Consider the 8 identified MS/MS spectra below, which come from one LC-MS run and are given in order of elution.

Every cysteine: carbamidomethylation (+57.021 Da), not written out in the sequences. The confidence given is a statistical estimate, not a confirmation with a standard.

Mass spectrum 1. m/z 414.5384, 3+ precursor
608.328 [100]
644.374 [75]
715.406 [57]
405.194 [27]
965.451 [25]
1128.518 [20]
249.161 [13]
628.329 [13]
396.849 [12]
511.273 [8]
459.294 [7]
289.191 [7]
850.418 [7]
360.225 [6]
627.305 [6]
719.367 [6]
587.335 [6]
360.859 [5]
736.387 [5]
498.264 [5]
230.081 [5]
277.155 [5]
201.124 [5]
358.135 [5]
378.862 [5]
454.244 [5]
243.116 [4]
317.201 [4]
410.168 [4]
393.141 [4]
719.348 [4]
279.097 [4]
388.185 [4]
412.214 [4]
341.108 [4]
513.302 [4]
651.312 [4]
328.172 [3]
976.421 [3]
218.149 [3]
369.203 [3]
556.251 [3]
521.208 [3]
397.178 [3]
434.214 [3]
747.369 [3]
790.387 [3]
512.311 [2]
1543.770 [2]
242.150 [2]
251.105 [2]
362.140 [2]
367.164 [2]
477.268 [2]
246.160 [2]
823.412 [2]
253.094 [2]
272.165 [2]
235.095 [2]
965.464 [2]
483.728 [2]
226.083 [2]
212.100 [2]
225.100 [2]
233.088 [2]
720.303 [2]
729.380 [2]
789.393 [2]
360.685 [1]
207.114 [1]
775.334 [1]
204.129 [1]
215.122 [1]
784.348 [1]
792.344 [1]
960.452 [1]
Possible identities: {"IYDNQPGHAAR": "99%"}
Mods: none
Calculated monoisotopic mass: 1240.5949 Da
Error: -1.2 ppm
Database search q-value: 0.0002
Interpreted peaks:
y2	246.160
a2	249.161
b2	277.155
DNQ internal	358.135
YDN internal	393.141
PGHAA internal	434.214
y4	454.244
y5	511.273
y10-NH3++	556.251
y6	608.328
y7-NH3	719.367
y7	736.387
y8	850.418
y9	965.451
y10	1128.518

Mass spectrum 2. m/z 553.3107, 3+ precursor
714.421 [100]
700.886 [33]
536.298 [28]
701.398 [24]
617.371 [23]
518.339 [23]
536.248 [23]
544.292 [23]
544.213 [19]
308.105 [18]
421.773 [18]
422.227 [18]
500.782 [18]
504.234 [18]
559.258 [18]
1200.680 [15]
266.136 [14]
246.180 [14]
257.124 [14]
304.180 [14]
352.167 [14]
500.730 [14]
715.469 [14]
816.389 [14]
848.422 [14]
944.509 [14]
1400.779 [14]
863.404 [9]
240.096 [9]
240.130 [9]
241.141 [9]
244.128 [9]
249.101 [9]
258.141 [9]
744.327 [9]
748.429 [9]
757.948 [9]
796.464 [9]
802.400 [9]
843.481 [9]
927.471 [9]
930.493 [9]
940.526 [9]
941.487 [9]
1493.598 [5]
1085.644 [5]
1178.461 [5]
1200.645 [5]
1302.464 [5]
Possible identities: {"GSISIDKDKPVTNRK": "90%"}
Mods: none
Calculated monoisotopic mass: 1656.9159 Da
Error: -3.4 ppm
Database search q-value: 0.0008
Interpreted peaks:
b3-H2O	240.130
b3	258.141
y5	617.371
y12++	700.886
y6	714.421
y13-H2O++	748.429
b9-NH3	927.471
y8-NH3	940.526
b9	944.509
y9	1085.644
y10	1200.680
y12	1400.779

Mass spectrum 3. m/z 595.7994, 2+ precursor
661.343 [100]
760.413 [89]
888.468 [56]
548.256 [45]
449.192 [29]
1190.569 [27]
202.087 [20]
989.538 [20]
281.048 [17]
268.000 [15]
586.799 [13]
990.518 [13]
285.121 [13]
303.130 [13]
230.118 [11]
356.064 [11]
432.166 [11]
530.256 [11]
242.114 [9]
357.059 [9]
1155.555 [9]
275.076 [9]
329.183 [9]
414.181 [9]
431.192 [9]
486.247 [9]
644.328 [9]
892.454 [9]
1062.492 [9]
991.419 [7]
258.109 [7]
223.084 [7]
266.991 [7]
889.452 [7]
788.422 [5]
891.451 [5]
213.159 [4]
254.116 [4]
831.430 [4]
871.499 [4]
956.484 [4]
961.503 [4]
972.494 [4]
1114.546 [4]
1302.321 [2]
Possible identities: {"SNTQVLVNCR": "99%"}
Mods: only the fixed ones
Calculated monoisotopic mass: 1189.5874 Da
Error: -2.6 ppm
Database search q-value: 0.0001
Interpreted peaks:
VL internal	213.159
b3-H2O	285.121
b3	303.130
TQV internal	329.183
b4	431.192
y3-NH3	432.166
y3	449.192
b5	530.256
y4	548.256
prec-H2O++	586.799
y5	661.343
y6	760.413
y7	888.468
y8-NH3	972.494

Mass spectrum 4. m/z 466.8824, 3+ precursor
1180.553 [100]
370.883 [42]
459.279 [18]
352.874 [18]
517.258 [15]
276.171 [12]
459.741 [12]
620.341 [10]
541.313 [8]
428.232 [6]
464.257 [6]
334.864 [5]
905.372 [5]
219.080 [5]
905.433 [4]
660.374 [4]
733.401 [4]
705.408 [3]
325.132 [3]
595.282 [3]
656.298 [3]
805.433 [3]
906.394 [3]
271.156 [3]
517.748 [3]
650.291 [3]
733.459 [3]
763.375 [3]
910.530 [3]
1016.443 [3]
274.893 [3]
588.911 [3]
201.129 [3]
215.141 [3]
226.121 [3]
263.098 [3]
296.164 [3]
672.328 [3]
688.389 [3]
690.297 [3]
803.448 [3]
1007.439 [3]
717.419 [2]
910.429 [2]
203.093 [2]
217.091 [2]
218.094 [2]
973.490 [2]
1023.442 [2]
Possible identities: {"SMFDEEVRETR": "99%"}
Mods: none
Calculated monoisotopic mass: 1397.6245 Da
Error: +0.6 ppm
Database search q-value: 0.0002
Interpreted peaks:
b2	219.080
y2	276.171
y7++	459.741
y8++	517.258
y10++	656.298
y5	660.374
y9	1180.553

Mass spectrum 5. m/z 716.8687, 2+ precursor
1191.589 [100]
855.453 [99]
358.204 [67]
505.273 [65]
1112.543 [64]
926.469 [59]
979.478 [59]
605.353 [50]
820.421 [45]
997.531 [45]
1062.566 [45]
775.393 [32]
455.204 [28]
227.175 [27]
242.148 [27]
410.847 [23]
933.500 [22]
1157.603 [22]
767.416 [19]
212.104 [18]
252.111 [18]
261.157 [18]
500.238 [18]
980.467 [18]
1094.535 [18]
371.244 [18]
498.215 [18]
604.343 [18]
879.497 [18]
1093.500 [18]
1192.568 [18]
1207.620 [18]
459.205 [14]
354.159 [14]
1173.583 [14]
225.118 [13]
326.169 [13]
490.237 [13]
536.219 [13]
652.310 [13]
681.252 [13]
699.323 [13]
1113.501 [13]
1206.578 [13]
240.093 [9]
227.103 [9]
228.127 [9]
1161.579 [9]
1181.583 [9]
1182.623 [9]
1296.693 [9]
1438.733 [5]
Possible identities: {"LQEEIDTVFPNK": "99%"}
Mods: none
Calculated monoisotopic mass: 1431.7246 Da
Error: -1.2 ppm
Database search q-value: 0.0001
Interpreted peaks:
b2	242.148
y2	261.157
y3	358.204
EIDT internal	459.205
b4	500.238
y4	505.273
y5	604.343
y7	820.421
y8	933.500
y9	1062.566
y10-H2O	1173.583
y10	1191.589

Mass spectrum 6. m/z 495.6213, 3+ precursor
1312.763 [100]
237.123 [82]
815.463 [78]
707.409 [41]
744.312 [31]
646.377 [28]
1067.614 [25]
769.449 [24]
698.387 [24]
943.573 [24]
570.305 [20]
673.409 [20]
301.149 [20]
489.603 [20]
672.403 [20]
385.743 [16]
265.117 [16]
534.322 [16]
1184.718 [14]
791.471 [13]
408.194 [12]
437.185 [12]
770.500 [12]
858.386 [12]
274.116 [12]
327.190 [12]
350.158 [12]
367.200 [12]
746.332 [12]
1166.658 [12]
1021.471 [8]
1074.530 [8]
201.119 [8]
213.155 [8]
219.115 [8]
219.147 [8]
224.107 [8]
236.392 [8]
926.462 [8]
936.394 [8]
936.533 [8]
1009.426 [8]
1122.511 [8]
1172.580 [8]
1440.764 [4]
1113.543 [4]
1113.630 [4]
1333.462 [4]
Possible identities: {"ATGAAGIKPVLEMVK": "90%"}
Mods: none
Calculated monoisotopic mass: 1483.8432 Da
Error: -0.8 ppm
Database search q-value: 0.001
Interpreted peaks:
b4	301.149
b8-NH3++	327.190
y14++	707.409
y7	815.463
y8	943.573
y11	1184.718
y13	1312.763

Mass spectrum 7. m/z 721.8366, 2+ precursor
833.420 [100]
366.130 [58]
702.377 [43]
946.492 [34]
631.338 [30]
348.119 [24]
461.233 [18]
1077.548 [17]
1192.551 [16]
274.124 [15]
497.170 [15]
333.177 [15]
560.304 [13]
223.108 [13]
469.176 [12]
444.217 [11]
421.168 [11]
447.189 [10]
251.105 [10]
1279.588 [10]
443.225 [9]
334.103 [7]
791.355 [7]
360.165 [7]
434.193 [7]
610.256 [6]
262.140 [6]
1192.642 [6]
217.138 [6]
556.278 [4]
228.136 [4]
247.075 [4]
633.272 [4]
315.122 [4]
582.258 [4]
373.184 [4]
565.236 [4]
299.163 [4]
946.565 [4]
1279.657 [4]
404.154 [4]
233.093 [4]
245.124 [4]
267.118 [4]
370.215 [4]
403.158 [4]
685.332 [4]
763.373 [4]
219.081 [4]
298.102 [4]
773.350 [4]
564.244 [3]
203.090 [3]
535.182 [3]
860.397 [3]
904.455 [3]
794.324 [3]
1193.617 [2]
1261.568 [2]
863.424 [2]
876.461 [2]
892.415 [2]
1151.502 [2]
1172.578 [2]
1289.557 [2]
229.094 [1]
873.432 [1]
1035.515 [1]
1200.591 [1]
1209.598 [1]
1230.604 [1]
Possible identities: {"YSDMIMAAVQADK": "99%"}
Mods: none
Calculated monoisotopic mass: 1441.6581 Da
Error: +0.4 ppm
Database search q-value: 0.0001
Interpreted peaks:
DM-CO internal	219.081
a2	223.108
VQ internal	228.136
b2-H2O	233.093
DM internal	247.075
b2	251.105
y2	262.140
MAA internal	274.124
y3	333.177
b3-H2O	348.119
b3	366.130
y4-H2O	443.225
y4-NH3	444.217
SDMI internal	447.189
y4	461.233
a4	469.176
b4	497.170
y5	560.304
a5	582.258
b5	610.256
y6	631.338
y7	702.377
b7-H2O	794.324
y8	833.420
y9	946.492
y10	1077.548
y11	1192.551
y12-H2O	1261.568
y12	1279.588

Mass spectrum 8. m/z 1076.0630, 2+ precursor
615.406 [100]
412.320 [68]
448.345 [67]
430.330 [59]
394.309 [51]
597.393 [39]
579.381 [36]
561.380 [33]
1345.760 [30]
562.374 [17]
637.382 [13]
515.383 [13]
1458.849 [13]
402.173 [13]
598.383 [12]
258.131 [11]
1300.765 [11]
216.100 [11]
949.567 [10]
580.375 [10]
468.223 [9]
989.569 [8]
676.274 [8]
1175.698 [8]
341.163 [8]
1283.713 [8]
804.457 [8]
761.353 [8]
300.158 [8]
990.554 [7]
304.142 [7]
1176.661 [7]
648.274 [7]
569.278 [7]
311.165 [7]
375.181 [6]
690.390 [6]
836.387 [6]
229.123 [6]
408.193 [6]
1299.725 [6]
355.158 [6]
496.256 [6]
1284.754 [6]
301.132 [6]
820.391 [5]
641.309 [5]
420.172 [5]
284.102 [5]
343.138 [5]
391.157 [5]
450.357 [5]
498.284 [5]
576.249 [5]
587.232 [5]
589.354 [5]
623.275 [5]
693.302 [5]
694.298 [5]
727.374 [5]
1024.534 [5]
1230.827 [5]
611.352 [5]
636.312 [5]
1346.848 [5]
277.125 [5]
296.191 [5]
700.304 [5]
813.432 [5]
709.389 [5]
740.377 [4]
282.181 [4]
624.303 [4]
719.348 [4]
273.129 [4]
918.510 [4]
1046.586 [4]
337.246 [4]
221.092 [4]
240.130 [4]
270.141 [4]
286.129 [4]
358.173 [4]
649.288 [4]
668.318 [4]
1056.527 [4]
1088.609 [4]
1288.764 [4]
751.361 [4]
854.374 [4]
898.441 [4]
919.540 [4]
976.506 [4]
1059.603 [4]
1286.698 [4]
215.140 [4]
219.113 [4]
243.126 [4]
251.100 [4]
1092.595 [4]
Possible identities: {"GYTNWAIGLSVADLTESIIK": "90%"}
Mods: none
Calculated monoisotopic mass: 2150.1259 Da
Error: -6.7 ppm
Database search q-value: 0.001
Interpreted peaks:
b2	221.092
y5	589.354
b6-NH3	676.274
y6	690.390
b6	693.302
y8	918.510
b9	976.506
y9	989.569
y10	1088.609
y13	1345.760
y14	1458.849

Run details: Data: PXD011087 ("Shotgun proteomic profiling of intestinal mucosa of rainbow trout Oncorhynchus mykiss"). Biological source: Oncorhynchus mykiss. Conditions of this sample: material: posterior intestinal mucosa; treatment: mock exposure (sterile tryptic soya broth); time: 3 days post exposure; extract: FASP tryptic digest. Protein digestion was performed with trypsin. The data come from TripleTOF 5600.